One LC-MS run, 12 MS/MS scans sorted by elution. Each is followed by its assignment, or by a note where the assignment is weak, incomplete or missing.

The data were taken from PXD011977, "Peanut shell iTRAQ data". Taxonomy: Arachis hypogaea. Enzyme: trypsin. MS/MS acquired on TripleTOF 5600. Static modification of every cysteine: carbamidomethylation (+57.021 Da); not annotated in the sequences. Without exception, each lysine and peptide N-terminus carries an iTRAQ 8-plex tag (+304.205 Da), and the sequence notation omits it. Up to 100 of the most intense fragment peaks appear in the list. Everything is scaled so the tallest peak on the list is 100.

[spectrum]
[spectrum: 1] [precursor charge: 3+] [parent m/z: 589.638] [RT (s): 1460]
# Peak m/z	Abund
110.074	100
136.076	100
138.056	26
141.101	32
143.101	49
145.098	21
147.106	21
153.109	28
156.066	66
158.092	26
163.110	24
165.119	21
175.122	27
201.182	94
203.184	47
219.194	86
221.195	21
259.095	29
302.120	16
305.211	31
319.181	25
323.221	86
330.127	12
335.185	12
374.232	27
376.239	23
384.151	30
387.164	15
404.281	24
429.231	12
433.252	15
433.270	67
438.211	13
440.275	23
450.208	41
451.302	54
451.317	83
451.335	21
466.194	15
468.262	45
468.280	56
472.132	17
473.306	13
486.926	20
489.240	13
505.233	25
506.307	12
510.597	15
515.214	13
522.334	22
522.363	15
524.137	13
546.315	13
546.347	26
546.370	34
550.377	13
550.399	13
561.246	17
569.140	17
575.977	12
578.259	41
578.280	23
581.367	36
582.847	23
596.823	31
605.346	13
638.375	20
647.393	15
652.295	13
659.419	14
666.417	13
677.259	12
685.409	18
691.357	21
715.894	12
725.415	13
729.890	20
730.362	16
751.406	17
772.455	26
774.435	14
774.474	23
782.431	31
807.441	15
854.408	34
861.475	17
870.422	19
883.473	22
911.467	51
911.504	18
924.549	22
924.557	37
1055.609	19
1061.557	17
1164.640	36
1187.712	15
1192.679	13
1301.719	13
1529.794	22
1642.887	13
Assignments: 175.122 = y1 | 450.208 = y4 | 578.280 = y5 | 691.357 = y6 | 854.408 = y7 | 468.280 = b1 | 581.367 = b2 | 638.375 = b3 | 725.415 = b4 | 782.431 = b5 | 911.467 = b6 | 158.092 = y1-NH3 | 561.246 = y5-NH3 | 440.275 = a1 | 136.076 = immonium Y | 305.211 = whole tag
Matches:
1) YIGSGEYIQMSGR picked at isotope +2 - 99%
Elemental formula: C70[13C]7H121N20[15N]O24S

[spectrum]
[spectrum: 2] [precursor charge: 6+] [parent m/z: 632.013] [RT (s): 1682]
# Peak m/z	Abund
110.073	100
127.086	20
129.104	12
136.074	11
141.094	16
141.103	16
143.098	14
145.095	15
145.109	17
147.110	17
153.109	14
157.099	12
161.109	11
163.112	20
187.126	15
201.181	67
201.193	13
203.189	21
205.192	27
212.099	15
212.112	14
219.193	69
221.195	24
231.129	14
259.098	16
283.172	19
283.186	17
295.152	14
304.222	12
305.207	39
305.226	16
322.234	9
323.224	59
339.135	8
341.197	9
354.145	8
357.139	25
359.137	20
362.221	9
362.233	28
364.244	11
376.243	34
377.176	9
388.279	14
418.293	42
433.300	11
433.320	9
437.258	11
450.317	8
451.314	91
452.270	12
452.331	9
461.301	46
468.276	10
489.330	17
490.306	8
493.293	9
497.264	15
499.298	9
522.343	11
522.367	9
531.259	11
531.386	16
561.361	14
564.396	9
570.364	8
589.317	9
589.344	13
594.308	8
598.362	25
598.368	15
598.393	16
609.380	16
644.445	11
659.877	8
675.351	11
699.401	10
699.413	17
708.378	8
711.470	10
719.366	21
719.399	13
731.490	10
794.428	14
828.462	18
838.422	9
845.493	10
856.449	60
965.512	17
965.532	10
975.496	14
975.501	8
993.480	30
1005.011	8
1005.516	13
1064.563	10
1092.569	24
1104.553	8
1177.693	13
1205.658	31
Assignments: 451.314 = y1 | 609.380 = y3 | 965.512 = y7 | 376.243 = b1 | 489.330 = b2 | 719.399 = b4 | 856.449 = b5 | 497.264 = b6(2+) | 1092.569 = b7 | 1205.658 = b8 | 659.877 = b9(2+) | 794.428 = y5-NH3 | 838.422 = b5-H2O | 975.496 = b6-H2O | 357.139 = int PGSD | 359.137 = int PNM[Oxidation] | 110.073 = immonium H
Matches:
1) ALN[Deamidated]DHHVLLEGTLLKPNM[Oxidation]VTPGSDSAK - 60%
2) ALN[Deamidated]DHHVLLEGTLLKP[Oxidation]NMVTPGSDSAK - 5%
3) ALN[Deamidated]DHHVLLEGTLLKPNMVTP[Oxidation]GSDSAK - 5%
4) something unlisted - 30%
Localization is not certain.

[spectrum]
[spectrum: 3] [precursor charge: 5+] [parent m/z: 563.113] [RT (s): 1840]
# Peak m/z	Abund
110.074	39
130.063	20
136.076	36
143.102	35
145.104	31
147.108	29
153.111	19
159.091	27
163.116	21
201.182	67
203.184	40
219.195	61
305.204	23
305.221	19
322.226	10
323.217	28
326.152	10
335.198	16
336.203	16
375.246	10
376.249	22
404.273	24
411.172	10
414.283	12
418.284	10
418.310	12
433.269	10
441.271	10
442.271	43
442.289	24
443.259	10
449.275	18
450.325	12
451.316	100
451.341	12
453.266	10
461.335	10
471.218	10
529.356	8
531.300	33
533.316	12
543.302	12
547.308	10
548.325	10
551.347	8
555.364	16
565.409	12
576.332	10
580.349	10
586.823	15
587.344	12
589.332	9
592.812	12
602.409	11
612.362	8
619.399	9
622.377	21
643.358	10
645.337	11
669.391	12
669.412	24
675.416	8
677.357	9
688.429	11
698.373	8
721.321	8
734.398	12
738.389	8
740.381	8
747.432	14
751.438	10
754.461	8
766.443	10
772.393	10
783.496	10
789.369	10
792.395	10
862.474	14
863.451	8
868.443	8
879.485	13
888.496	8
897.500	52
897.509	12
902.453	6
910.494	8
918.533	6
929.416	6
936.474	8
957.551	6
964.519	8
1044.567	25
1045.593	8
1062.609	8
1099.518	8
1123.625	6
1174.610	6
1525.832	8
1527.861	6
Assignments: 451.316 = y1 | 622.377 = y3 | 547.308 = y9(3+) | 677.357 = y12(3+) | 442.271 = b1 | 555.364 = b2 | 669.391 = b3 | 335.198 = b3(2+) | 897.509 = b5 | 1044.567 = b6 | 586.823 = b7(2+) | 643.358 = b8(2+) | 548.325 = y2-NH3 | 698.373 = y7-H2O(2+) | 879.485 = b5-H2O | 414.283 = a1
Matches:
1) HLNLDFQLIKDEN[Deamidated]GNK - 60%
2) HLNLDFQLIKDENGNK picked at isotope +1 - 30%
The 1 Da shift has two readings: isotope or deamidation.

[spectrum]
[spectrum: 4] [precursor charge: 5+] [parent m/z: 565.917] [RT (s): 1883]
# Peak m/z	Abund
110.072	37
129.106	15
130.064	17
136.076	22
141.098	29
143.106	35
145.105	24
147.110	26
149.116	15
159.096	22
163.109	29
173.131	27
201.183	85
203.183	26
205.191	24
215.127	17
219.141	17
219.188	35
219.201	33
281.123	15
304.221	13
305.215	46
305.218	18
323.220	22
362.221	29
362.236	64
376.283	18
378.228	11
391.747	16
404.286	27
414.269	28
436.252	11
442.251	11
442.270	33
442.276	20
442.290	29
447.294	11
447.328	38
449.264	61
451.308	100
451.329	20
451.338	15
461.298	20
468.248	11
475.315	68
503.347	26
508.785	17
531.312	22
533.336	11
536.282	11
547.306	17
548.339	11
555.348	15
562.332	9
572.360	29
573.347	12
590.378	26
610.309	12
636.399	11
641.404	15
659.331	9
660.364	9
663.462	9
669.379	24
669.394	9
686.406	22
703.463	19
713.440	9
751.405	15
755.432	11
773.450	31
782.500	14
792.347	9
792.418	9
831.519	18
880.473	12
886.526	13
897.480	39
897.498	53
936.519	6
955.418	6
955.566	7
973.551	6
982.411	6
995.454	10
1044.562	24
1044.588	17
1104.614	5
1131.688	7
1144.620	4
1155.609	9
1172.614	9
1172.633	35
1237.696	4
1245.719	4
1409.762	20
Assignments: 636.399 = y3 | 880.473 = y5 | 442.270 = b1 | 555.348 = b2 | 669.394 = b3 | 391.747 = b4(2+) | 897.498 = b5 | 449.264 = b5(2+) | 1044.588 = b6 | 1172.633 = b7 | 973.551 = b11(2+) | 792.418 = b15(3+) | 1409.762 = y7-H2O | 1155.609 = b7-NH3 | 414.269 = a1 | 641.404 = a3 | 562.332 = p-H2O(5+) | 110.072 = immonium H
Matches:
1) HLNLDFQLIKDEN[Deamidated]GQK - 85%
2) HLNLDFQLIKDENGQK picked at isotope +1 - 5%
The 1 Da shift has two readings: isotope or deamidation.
Elemental formula: C105[13C]21H205N32[15N]3O37

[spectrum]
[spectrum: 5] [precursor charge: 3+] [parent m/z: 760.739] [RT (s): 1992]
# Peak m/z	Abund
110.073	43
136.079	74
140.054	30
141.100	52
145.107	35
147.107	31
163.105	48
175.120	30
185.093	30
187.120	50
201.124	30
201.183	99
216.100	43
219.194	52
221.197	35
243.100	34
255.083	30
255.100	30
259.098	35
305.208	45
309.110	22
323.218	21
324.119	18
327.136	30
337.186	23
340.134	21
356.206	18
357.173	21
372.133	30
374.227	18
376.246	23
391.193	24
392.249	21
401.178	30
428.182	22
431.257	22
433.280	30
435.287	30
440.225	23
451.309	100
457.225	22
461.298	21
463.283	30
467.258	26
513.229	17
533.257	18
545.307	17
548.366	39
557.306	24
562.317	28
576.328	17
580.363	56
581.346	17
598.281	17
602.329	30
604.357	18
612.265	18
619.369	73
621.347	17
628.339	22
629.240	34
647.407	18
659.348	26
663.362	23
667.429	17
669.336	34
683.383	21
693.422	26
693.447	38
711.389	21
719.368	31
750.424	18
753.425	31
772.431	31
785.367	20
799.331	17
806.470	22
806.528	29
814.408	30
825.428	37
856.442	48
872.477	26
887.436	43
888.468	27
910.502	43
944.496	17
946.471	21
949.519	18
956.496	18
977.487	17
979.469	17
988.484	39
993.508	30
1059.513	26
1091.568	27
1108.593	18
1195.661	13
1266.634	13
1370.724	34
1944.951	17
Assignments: 175.120 = y1 | 545.307 = y4 | 602.329 = y5 | 659.348 = y6 | 772.431 = y7 | 1370.724 = y13 | 392.249 = b1 | 463.283 = b2 | 619.369 = b4 | 910.502 = b6 | 1108.593 = b8 | 628.339 = y12-H2O(2+) | 1091.568 = b8-NH3 | 435.287 = a2
Matches:
1) SAVGYQPTLATDLGGLQER - 90%
Elemental formula: C92[13C]7H162N27[15N]O33
Peptide ends: one end was not made by the enzyme

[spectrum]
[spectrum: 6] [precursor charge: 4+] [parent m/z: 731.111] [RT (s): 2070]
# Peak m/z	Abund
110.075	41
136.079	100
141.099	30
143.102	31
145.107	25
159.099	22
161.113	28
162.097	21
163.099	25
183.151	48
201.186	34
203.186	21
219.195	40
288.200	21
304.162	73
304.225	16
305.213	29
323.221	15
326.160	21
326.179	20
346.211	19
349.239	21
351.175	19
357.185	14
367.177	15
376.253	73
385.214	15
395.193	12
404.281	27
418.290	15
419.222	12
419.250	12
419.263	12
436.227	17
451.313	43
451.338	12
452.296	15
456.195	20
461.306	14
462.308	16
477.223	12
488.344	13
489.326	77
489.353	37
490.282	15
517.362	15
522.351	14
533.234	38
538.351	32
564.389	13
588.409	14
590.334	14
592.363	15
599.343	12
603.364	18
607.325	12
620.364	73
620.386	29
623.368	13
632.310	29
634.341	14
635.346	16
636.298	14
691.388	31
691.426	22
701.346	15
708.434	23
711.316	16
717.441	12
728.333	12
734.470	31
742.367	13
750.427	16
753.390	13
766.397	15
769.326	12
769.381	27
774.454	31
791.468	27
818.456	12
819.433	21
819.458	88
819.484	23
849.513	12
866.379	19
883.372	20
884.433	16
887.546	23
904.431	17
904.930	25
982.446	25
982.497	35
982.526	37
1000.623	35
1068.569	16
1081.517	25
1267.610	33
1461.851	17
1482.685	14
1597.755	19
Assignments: 304.162 = y2 | 533.234 = y4 | 632.310 = y5 | 1081.517 = y9 | 1267.610 = y11 | 1482.685 = y13 | 904.431 = y16(2+) | 376.253 = b1 | 489.326 = b2 | 620.364 = b3 | 819.458 = b5 | 982.526 = b6 | 866.379 = y7-NH3 | 791.468 = a5 | 351.175 = int VNH | 136.079 = immonium Y | 305.213 = whole tag | 904.930 = y16(2+) M+1
Matches:
1) AIMAQYMPLDSQGEVVNHVNDER picked at isotope +1 - 99%
Elemental formula: C117[13C]7H198N35[15N]O41S2

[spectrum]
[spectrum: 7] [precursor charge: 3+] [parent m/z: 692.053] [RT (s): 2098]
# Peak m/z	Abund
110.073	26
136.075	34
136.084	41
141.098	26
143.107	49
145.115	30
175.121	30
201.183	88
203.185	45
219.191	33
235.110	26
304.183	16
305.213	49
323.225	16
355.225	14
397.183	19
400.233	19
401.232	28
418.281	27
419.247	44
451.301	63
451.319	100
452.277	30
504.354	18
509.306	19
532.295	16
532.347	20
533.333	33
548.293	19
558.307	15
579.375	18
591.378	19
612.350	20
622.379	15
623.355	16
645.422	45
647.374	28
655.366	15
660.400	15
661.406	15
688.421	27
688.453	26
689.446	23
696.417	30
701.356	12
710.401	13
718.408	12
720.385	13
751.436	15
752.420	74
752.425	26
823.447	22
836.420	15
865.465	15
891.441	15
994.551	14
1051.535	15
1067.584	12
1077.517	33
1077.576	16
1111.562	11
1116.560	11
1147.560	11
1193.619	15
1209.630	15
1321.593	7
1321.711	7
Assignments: 451.319 = y1 | 655.366 = y3 | 752.425 = y4 | 452.277 = b1 | 509.306 = b2 | 622.379 = b3 | 751.436 = b4 | 865.465 = b6 | 1321.711 = b10 | 688.421 = y4-CH4SO | 305.213 = whole tag
Matches:
1) FGLEGGETLIPGM[Oxidation]K picked at isotope +1 - 75%
2) FGLEGGETLIP[Oxidation]GMK picked at isotope +1 - 5%
3) something unlisted - 20%
Localization is not certain.

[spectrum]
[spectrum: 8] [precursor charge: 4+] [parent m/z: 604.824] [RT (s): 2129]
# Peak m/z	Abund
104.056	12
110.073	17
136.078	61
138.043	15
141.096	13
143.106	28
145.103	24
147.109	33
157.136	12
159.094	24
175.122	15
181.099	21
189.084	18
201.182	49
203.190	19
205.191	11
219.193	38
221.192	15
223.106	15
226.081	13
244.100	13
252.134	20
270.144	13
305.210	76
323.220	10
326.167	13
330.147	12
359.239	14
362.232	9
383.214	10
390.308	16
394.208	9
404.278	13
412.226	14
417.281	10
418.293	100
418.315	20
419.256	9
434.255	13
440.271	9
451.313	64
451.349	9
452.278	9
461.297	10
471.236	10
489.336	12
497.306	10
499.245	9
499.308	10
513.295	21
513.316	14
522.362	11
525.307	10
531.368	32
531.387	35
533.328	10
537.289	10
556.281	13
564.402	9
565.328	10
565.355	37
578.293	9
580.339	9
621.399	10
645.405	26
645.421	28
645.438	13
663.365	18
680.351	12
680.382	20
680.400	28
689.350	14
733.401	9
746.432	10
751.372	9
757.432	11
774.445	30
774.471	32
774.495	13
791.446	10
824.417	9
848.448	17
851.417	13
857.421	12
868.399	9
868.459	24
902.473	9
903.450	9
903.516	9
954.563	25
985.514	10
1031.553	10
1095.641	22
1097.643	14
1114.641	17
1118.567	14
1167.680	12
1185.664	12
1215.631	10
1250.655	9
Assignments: 451.313 = y1 | 565.355 = y2 | 680.382 = y3 | 868.459 = y5 | 1118.567 = y7 | 418.293 = b1 | 531.387 = b2 | 645.421 = b3 | 774.471 = b4 | 1114.641 = b8 | 1185.664 = b9 | 663.365 = y3-NH3 | 851.417 = y5-NH3 | 757.432 = b4-NH3 | 954.563 = b6-H2O | 1167.680 = b9-H2O | 390.308 = a1 | 252.134 = int PTA-H2O | 270.144 = int PTA | 136.078 = immonium Y | 305.210 = whole tag
Matches:
1) IINEPTAAALSYGMN[Deamidated]NK - 95%
Elemental formula: C92[13C]14H174N26[15N]2O33S

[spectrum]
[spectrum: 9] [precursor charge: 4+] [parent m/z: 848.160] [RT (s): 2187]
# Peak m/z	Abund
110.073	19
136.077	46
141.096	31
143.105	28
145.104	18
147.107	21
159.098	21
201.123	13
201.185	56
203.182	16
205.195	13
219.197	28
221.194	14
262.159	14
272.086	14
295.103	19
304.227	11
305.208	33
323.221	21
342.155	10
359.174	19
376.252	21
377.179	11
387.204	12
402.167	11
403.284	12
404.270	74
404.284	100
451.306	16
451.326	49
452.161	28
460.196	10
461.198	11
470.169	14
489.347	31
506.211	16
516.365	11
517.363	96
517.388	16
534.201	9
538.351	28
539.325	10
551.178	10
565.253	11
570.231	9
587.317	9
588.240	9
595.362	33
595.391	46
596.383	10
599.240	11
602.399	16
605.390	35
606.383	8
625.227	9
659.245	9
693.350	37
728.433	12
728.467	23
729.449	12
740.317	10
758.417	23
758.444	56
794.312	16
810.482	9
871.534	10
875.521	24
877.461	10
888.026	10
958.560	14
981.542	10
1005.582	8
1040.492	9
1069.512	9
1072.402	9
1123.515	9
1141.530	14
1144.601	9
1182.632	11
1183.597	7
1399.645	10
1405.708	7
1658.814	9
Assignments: 451.326 = y1 | 538.351 = y2 | 595.362 = y3 | 758.444 = y4 | 871.534 = y5 | 958.560 = y6 | 1144.601 = y8 | 1040.492 = y19(2+) | 404.284 = b1 | 517.363 = b2 | 728.467 = b4 | 875.521 = b5 | 359.174 = int PNF | 506.211 = int PNFM[Oxidation] | 136.077 = immonium Y
Matches:
1) VIPNFM[Oxidation]CQGGDFTAGN[Deamidated]GTGGESIYGSK - 45%
2) VIPN[Deamidated]FM[Oxidation]CQGGDFTAGNGTGGESIYGSK - 30%
3) VIPNFM[Oxidation]CQGGDFTAGNGTGGESIYGSK picked at isotope +1 - 15%
4) something unlisted - 10%
The 1 Da shift has two readings: isotope or deamidation.

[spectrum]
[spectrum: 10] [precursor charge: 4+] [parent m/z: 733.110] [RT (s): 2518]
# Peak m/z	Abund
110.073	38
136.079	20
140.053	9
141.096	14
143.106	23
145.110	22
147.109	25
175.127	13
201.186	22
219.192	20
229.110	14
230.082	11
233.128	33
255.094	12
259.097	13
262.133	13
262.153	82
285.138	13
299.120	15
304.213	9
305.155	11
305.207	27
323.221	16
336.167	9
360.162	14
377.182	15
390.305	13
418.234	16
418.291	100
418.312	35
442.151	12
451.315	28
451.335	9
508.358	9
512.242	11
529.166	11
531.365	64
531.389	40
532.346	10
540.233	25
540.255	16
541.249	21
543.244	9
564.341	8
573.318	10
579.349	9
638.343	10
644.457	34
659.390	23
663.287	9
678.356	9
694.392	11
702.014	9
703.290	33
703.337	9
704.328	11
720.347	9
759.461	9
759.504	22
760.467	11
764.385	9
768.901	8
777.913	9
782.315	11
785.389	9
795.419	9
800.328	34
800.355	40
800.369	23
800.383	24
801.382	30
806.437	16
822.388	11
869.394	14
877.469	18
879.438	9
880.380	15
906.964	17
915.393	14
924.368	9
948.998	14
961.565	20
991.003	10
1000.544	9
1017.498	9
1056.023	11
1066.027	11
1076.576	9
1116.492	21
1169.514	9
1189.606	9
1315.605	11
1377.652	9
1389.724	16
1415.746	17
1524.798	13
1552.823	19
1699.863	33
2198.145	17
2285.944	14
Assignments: 262.153 = y2 | 377.182 = y3 | 540.233 = y4 | 800.355 = y6 | 915.393 = y7 | 1377.652 = y11 | 822.388 = y13(2+) | 2285.944 = y19 | 418.291 = b1 | 531.389 = b2 | 644.457 = b3 | 759.504 = b4 | 961.565 = b6 | 1415.746 = b10 | 1552.823 = b11 | 1699.863 = b12 | 906.964 = b13(2+) | 948.998 = b14-NH3(2+) | 390.305 = a1 | 110.073 = immonium H | 136.079 = immonium Y
Matches:
1) IIIDSN[Deamidated]NNPEHFLTTN[Deamidated]PYYDSR - 55%
2) IIIDSN[Deamidated]NNPEHFLTTNPYYDSR picked at isotope +1 - 15%
3) IIIDSNN[Deamidated]NPEHFLTTN[Deamidated]PYYDSR - 10%
4) IIIDSNNN[Deamidated]PEHFLTTN[Deamidated]PYYDSR - 5%

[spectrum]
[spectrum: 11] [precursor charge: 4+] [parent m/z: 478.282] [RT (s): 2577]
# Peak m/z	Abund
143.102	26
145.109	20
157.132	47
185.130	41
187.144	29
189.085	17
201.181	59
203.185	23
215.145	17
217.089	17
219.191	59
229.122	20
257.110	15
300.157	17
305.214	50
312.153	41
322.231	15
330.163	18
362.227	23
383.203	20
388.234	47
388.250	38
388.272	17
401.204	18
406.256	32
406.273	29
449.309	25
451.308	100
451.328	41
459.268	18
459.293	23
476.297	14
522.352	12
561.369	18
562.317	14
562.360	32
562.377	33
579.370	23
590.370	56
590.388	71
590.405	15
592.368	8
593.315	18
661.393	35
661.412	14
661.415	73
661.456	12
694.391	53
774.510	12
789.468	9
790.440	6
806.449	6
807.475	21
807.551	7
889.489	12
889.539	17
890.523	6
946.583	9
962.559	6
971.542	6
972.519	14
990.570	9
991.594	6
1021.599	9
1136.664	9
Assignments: 451.308 = y1 | 579.370 = y2 | 694.391 = y3 | 807.475 = y4 | 1021.599 = y6 | 1136.664 = y7 | 406.256 = b1 | 590.388 = b3 | 661.415 = b4 | 774.510 = b5 | 889.539 = b6 | 990.570 = b7 | 562.360 = y2-NH3 | 789.468 = y4-H2O | 459.293 = b2-H2O | 449.309 = a2 | 562.377 = a3 | 312.153 = int IDT-H2O | 330.163 = int IDT
Matches:
1) TAIAIDTILN[Deamidated]QK - 98%
Elemental formula: C71[13C]14H148N20[15N]2O26

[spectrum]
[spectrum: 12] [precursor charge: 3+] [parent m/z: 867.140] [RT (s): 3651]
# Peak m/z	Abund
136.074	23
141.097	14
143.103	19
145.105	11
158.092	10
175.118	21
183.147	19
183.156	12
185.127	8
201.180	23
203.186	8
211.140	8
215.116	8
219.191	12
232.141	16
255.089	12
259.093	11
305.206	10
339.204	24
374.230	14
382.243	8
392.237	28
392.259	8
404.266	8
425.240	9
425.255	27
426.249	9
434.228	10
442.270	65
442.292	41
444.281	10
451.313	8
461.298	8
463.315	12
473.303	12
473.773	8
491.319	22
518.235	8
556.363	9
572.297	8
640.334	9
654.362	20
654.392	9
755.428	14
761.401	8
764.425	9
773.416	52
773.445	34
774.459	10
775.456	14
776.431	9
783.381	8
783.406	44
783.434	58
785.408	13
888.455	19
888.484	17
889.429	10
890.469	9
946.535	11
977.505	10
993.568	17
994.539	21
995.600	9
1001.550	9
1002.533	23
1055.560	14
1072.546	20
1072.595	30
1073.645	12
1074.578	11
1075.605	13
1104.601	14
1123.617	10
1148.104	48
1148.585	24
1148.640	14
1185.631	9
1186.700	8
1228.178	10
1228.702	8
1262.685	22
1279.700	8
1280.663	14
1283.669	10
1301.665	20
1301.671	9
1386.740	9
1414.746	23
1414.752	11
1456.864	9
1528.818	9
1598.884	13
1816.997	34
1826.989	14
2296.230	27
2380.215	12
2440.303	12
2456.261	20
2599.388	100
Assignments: no assignments
Matches: unknown